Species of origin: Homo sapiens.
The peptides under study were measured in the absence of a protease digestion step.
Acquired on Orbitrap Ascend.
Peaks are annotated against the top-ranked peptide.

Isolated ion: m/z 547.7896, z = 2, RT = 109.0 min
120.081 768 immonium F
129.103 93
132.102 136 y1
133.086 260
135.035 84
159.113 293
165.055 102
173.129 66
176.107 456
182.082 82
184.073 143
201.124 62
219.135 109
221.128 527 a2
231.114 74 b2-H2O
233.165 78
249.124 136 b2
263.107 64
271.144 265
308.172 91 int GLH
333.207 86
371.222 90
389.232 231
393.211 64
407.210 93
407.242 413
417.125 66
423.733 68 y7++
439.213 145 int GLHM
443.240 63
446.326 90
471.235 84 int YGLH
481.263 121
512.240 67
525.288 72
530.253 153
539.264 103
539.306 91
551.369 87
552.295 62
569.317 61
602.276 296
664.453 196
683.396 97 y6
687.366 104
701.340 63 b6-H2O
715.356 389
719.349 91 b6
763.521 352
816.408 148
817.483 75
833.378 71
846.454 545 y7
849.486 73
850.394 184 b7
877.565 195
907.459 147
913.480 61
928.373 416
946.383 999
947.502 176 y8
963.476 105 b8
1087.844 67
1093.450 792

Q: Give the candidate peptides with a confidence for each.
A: FTYGLHMIL
Probability: 99%